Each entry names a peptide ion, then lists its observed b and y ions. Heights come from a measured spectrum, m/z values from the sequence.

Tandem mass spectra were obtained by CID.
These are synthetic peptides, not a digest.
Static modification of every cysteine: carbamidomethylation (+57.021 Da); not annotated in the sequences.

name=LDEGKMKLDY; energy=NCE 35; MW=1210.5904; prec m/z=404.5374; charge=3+
# Ion m/z	Abund [%]	ion
182.081	8	y1
229.118	7	b2
272.142	1	b5²⁺
297.108	1	y2
335.167	3	y5²⁺
337.663	1	b6²⁺
358.161	2	b3
399.215	1	y6²⁺
401.710	1	b7²⁺
410.192	1	y3
415.182	1	b4
427.726	11	y7²⁺
458.252	1	b8²⁺
515.766	9	b9²⁺
538.287	1	y4
543.277	1	b5
549.760	100	y9²⁺
669.328	2	y5
674.318	1	b6
797.423	1	y6
802.413	1	b7
854.444	1	y7
915.497	1	b8
END

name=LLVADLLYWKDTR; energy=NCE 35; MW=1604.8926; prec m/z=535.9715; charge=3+
# Ion m/z	Abund [%]	ion
175.119	1	y1
196.100	1	y3²⁺
227.175	78	b2
260.148	1	y4²⁺
276.167	41	y2
326.244	16	b3
353.188	1	y5²⁺
391.194	2	y3
397.281	6	b4
434.719	20	y6²⁺
491.261	4	y7²⁺
512.308	3	b5
519.289	1	y4
547.803	7	y8²⁺
605.317	39	y9²⁺
608.360	1	b10²⁺
625.392	2	b6
640.835	100	y10²⁺
665.874	18	b11²⁺
705.368	1	y5
716.398	1	b12²⁺
738.476	8	b7
746.912	50	y12²⁺
868.431	1	y6
901.539	1	b8
981.515	1	y7
1087.619	2	b9
1209.626	1	y9
END

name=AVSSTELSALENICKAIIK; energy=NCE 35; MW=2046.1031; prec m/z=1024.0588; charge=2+
# Ion m/z	Abund [%]	ion
345.177	2	b4
373.281	7	y3
444.318	12	y4
446.225	1	b5
572.413	9	y5
575.267	4	b6
601.352	2	y10²⁺
680.387	4	y12²⁺
688.351	10	b7
732.444	30	y6
736.929	6	y13²⁺
775.383	9	b8
801.450	14	y14²⁺
802.403	6	b15²⁺
837.922	11	b16²⁺
845.528	18	y7
846.420	14	b9
894.464	8	b17²⁺
895.490	20	y16²⁺
939.006	54	y17²⁺
959.504	68	b10
959.571	68	y8
988.540	10	y18²⁺
1088.547	81	b11
1088.613	81	y9
1201.697	72	y10
1202.590	41	b12
1272.734	62	y11
1315.674	22	b13
1359.766	100	y12
1472.850	39	y13
1475.705	9	b14
1601.893	12	y14
1603.800	3	b15
1674.837	15	b16
1702.941	3	y15
1787.921	35	b17
1789.973	7	y16
1877.005	1	y17
1901.005	10	b18
END

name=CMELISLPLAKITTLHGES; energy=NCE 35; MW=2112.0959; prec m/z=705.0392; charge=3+
# Ion m/z	Abund [%]	ion
215.090	1	y4²⁺
235.092	1	y2
292.078	9	b2
292.114	9	y3
322.156	1	y6²⁺
421.121	20	b3
429.173	6	y4
429.222	6	y8²⁺
493.269	3	y9²⁺
528.788	2	y10²⁺
534.205	17	b4
542.257	3	y5
585.330	4	y11²⁺
628.841	4	b11²⁺
633.856	17	y12²⁺
643.305	10	y6
647.289	15	b5
685.383	3	b12²⁺
690.398	24	y13²⁺
733.914	67	y14²⁺
734.321	67	b6
735.907	3	b13²⁺
744.352	5	y7
790.456	65	y15²⁺
842.972	3	b15²⁺
846.998	53	y16²⁺
847.405	53	b7
857.436	7	y8
911.520	100	y17²⁺
944.458	4	b8
977.040	4	y18²⁺
985.531	4	y9
1004.534	2	b18²⁺
1056.568	1	y10
1057.542	1	b9
1128.579	1	b10
1169.652	1	y11
1256.674	1	b11
1266.705	4	y12
1379.789	1	y13
1466.821	1	y14
1571.854	1	b14
1684.938	1	b15
END

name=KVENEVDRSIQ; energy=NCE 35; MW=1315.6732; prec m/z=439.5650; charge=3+
# Ion m/z	Abund [%]	ion
147.076	17	y1
179.110	1	b3²⁺
228.171	1	b2
252.150	1	y4²⁺
260.160	2	y2
300.653	9	b5²⁺
309.664	4	y5²⁺
347.193	1	y3
350.187	39	b6²⁺
357.213	2	b3
359.198	14	y6²⁺
407.701	4	b7²⁺
471.256	2	b4
480.741	1	y8²⁺
485.751	5	b8²⁺
503.294	4	y4
529.267	7	b9²⁺
545.262	1	y9²⁺
585.809	100	b10²⁺
594.796	2	y10²⁺
600.299	64	b5
618.321	80	y5
699.367	2	b6
717.389	6	y6
814.394	1	b7
846.432	1	y7
END

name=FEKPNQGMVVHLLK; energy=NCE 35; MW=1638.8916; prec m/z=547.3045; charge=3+
# Ion m/z	Abund [%]	ion
187.144	10	y3²⁺
203.110	7	b3²⁺
255.674	7	y4²⁺
260.197	7	y2
277.118	21	b2
305.208	13	y5²⁺
354.742	16	y6²⁺
373.281	29	y3
401.198	24	b7²⁺
405.213	15	b3
420.262	21	y7²⁺
448.773	27	y8²⁺
466.718	18	b8²⁺
502.266	26	b4
510.340	42	y4
516.253	37	b9²⁺
565.787	10	b10²⁺
609.408	78	y5
616.309	11	b5
618.350	65	y11²⁺
634.316	24	b11²⁺
682.398	100	y12²⁺
690.858	48	b12²⁺
708.477	81	y6
744.367	8	b6
747.400	58	b13²⁺
801.389	19	b7
839.517	17	y7
896.539	31	y8
932.429	11	b8
1024.597	1	y9
1031.498	6	b9
1130.566	2	b10
END

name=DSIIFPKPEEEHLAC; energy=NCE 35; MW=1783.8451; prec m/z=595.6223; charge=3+
# Ion m/z	Abund [%]	ion
179.048	1	y1
203.066	1	b2
250.086	1	y2
315.139	1	y5²⁺
316.150	12	b3
363.170	1	y3
379.661	1	y6²⁺
401.229	2	b7²⁺
429.234	11	b4
444.182	1	y7²⁺
492.708	1	y8²⁺
500.229	1	y4
514.277	1	b9²⁺
556.756	2	y9²⁺
576.303	6	b5
605.282	18	y10²⁺
629.271	1	y5
673.356	1	b6
678.816	66	y11²⁺
711.849	1	b12²⁺
735.358	100	y12²⁺
758.314	1	y6
768.391	1	b13²⁺
791.900	19	y13²⁺
801.451	1	b7
803.909	6	b14²⁺
835.416	1	y14²⁺
887.356	1	y7
898.503	1	b8
984.409	1	y8
1027.546	1	b9
1156.589	1	b10
1209.557	1	y10
1356.625	1	y11
1422.690	1	b12
END